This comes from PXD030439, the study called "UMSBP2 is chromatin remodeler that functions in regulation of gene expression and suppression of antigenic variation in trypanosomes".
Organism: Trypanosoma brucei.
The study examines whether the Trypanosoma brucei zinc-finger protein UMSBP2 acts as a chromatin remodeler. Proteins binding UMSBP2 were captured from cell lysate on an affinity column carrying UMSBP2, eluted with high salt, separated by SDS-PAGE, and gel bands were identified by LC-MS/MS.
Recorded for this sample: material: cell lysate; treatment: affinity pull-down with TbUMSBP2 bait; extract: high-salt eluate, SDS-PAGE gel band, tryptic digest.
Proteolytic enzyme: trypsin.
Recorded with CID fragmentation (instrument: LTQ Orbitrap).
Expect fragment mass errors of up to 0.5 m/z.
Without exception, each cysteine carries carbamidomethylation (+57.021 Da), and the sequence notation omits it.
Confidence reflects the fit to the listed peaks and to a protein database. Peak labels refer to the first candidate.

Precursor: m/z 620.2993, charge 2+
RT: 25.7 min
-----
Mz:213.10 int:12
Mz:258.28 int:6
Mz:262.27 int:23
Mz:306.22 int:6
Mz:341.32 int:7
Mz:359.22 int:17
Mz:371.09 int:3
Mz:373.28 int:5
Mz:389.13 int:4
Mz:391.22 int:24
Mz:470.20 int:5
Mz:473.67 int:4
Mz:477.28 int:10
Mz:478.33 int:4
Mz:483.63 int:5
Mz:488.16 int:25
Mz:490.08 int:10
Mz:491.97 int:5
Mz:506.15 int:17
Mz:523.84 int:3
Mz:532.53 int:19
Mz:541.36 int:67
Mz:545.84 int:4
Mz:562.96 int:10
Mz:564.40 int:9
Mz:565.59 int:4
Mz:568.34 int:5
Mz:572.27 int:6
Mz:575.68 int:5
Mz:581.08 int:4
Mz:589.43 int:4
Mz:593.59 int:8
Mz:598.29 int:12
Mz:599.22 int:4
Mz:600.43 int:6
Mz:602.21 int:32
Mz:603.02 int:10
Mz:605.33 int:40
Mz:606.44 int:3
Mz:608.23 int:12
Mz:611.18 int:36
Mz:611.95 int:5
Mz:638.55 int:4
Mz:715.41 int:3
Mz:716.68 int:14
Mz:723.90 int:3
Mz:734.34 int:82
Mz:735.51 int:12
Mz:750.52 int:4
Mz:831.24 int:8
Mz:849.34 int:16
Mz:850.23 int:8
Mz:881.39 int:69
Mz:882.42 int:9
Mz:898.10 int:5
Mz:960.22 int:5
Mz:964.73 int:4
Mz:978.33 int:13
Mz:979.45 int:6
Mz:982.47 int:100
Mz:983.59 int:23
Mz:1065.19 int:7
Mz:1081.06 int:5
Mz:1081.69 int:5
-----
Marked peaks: b3 at 258.28, y2 at 262.27, b4-18 at 341.32, b4 at 359.22, y3-18 at 373.28, y3 at 391.22, b5-18 at 488.16, b5 at 506.15, y9(2+) at 541.36, y5 at 605.33, y5 13C at 606.44, p-18(2+) at 611.18, y6 at 734.34, y6 13C at 735.51, b8 at 849.34, b8 13C at 850.23, y7 at 881.39, y7 13C at 882.42, b9 at 978.33, b9 13C at 979.45, y8 at 982.47, y8 13C at 983.59
Match: SAVTFEDVESR
Posterior probability: 99%
Also possible: none close
Molecular formula: C52H82N14O21
Error: +5.0 ppm
From protein: Uncharacterized protein (Tb05.1P6.770, Q57ZP7)
Protein positions: 311-321
Organism: Trypanosoma brucei
Precursor neutral mass: 1238.584 Da
Residues the ladder does not order: S1-A2, D7-V8, S10-R11